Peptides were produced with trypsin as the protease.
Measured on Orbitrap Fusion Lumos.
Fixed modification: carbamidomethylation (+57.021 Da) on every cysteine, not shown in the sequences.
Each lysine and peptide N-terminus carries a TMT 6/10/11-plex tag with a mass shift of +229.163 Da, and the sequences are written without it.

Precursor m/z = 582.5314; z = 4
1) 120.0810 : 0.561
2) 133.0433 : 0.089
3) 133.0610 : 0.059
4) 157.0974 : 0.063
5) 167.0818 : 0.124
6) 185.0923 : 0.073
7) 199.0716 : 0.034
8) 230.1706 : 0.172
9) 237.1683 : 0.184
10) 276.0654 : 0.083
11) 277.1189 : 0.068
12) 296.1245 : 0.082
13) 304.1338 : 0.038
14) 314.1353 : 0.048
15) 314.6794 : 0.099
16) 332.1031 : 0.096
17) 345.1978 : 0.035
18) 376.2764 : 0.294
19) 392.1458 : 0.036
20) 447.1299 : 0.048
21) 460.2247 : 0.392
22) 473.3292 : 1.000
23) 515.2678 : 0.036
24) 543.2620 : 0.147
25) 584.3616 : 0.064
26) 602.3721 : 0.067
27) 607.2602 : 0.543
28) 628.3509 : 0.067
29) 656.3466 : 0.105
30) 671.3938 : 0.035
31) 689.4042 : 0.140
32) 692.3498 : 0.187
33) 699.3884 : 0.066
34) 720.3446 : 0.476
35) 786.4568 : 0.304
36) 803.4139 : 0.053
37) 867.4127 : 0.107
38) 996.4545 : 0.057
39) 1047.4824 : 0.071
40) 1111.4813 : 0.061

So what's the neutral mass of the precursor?
2326.096 Da, which is the difference m/z − 1.00728 multiplied by 4.

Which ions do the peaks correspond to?
473.3292 [y2]; 120.0810 [immonium F]; 607.2602 [b3]; 720.3446 [b4]; 460.2247 [b2]; 786.4568 [y5]; 376.2764 [y1]; 692.3498 [a4]; 237.1683 [y2(2+)]; 230.1706 [whole tag]; 543.2620 [b3-64]; 689.4042 [y4]; 167.0818 [int(PS-18)]; 867.4127 [b5]; 656.3466 [b4-64]; 332.1031 [int(CGN)]; 133.0433 [immonium C(cam)]; 276.0654 [int(DC)]; 296.1245 [int(PSE-18)]; 185.0923 [int(PS)]; 1047.4824 [b7-64]; 277.1189 [int(FE)]; 602.3721 [y3]; 584.3616 [y3-18]; 157.0974 [int(PS-28)]; 1111.4813 [b7]; 996.4545 [b6]; 803.4139 [b5-64]; 314.1353 [int(PSE)]; 447.1299 [int(DCGN)]; 392.1458 [int(FED)]; 345.1978 [b1]; 671.3938 [y4-18]

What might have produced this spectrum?
DDM[+15.9949]IFEDCGNVPSEPK (0.99)

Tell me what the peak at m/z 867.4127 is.
What appears at m/z 867.4127 is b5, namely the first 5 residues (DDMIF), charge 1+.

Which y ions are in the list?
y1, y2, y3, y4 and y5.

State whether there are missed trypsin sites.
Missed cleavages: none.

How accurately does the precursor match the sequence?
The m/z should be 582.5289 in theory, so the error is +4.4 ppm.